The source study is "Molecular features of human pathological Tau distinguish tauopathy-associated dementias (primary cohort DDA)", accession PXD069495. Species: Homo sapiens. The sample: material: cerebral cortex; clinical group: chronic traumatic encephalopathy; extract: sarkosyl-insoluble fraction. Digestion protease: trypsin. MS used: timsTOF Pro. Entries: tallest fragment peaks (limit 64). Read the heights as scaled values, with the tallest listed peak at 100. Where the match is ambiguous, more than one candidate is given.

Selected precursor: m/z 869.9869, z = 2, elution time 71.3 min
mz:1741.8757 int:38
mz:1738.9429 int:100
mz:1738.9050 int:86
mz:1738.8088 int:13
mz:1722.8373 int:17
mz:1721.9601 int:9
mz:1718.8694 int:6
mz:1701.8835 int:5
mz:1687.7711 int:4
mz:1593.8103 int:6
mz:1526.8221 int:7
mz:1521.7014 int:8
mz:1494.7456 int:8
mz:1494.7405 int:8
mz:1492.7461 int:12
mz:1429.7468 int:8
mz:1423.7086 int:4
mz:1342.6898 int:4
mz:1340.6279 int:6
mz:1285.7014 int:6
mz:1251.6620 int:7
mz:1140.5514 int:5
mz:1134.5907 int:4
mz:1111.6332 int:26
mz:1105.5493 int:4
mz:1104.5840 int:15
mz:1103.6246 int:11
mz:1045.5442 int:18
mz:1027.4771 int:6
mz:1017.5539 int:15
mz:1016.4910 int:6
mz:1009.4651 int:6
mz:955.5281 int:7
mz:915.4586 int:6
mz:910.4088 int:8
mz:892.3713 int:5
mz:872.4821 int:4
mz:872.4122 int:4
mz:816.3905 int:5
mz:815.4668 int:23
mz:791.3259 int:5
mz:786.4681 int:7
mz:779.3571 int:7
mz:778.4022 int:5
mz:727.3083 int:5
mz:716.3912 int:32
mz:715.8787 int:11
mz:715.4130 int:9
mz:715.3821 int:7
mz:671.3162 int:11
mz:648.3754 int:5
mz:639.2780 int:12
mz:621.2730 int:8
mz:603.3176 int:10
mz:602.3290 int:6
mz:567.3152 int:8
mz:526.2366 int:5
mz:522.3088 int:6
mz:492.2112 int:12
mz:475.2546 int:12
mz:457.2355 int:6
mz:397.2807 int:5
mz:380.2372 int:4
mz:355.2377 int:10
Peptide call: IVLAGC[Propionamide]PEVSGPTLLAK - 0.90
Modifications: propionamide on C6
Chemical formula: C78H135N19O23S
Theoretical neutral mass: 1737.9699 Da
Backbone bonds with an ion: 4 of 16
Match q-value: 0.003
From protein: Trans-3-hydroxy-L-proline dehydratase (L3HYPDH, Q96EM0)
Peak labels:
1111.63 → y(11)
786.47 → y(8)
1526.82 → y(15)
397.28 → b(4)
1342.69 → y(13)